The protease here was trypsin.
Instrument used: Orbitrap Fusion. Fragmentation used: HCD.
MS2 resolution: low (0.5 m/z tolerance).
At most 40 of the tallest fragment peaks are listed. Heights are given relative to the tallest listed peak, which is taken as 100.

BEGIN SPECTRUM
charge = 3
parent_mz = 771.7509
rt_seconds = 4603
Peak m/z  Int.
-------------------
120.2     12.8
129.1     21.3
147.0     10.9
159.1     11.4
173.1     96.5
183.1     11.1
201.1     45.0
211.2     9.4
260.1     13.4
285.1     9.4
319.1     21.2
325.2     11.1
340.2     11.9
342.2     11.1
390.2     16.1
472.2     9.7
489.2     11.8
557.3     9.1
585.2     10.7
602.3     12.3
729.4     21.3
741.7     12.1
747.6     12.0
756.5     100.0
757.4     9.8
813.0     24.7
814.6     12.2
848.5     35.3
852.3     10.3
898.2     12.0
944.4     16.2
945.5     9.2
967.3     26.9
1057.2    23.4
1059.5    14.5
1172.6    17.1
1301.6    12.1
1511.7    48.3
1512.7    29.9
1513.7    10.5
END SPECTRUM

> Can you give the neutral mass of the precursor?
That works out to 2312.231 Da: (m/z − 1.00728) × 3.

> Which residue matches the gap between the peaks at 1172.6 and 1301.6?
The interval measures 129.0 and matches glutamate (E), residue mass 129.0.

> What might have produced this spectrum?
TVFGNVALPLELDNTPKDEIK
How sure: confident

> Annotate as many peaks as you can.
- 147.0: y1
- 260.1: y2
- 729.4: y6
- 944.4: y8
- 1059.5: y9
- 1172.6: y10
- 1301.6: y11
- 472.2: y12+++
- 1511.7: y13
- 756.5: y13++
- 813.0: y14++
- 848.5: y15++
- 898.2: y16++
- 1057.2: y19++
- 201.1: b2
- 129.1: y1-H2O
- 747.6: y13-H2O++
- 183.1: b2-H2O
- 173.1: a2
- 120.2: imm. F
- 945.5: y8 13C
- 1512.7: y13 13C

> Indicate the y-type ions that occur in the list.
y1, y2, y6, y8, y9, y10, y11, y12, y13, y14, y15, y16 and y19.

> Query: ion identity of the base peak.
Identity of m/z 756.5: y13++ - the last 13 residues (PLELDNTPKDEIK), charge 2+.

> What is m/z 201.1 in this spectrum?
For m/z 201.1, the assignment is b2: the first 2 residues (TV), charge 1+.

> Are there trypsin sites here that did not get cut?
1 (after K17).